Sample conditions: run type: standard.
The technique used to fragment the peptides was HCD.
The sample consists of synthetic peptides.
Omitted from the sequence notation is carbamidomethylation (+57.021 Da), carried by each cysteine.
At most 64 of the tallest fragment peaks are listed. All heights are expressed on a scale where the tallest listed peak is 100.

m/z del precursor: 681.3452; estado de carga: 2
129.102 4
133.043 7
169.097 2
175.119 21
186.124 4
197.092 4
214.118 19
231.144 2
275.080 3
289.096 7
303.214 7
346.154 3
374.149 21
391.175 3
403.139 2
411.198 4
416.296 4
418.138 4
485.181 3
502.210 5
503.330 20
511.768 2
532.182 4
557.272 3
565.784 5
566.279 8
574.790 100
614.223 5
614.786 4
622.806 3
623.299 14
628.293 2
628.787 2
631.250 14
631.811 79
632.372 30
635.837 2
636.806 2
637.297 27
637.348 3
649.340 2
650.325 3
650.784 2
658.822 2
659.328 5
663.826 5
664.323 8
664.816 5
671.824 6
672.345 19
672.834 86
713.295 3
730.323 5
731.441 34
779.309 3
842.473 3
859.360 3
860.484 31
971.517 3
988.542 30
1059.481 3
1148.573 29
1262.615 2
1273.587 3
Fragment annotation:
y_1 175.119
y_2 303.214
y_3 416.296
y_4 503.330
y_5 632.372
y_6 731.441
y_7 860.484
y_8 988.542
y_9 1148.573
y_9^2 574.790
y_10 1262.615
y_10^2 631.811
b_2 214.118
b_3 374.149
b_4 502.210
b_5 631.250
b_6 730.323
b_7 859.360
b_9 1059.481
y_7-H2O 842.473
y_8-NH3 971.517
y_9-H2O^2 565.784
y_9-NH3^2 566.279
y_10-H2O^2 622.806
y_10-NH3^2 623.299
b_2-NH3 197.092
b_4-NH3 485.181
b_5-NH3 614.223
b_6-NH3 713.295
a_2 186.124
a_3 346.154
precursor-H2O^2 672.345
precursor-NH3^2 672.834
int. NC 275.080
int. CQ 289.096
int. NCQ 403.139
int. CQE 418.138
int. NCQE 532.182
Imm-C(cam) 133.043
Top hit: VNCQEVESLKR
Probability: 0.99
Close rivals: none
Modifications: only the fixed ones; Molecular formula: C55H96N18O20S; Precursor mass error: -0.8 ppm; Share of listed intensity explained: 86%; Observed mass: 1360.676 Da; Order not shown by the fragments: none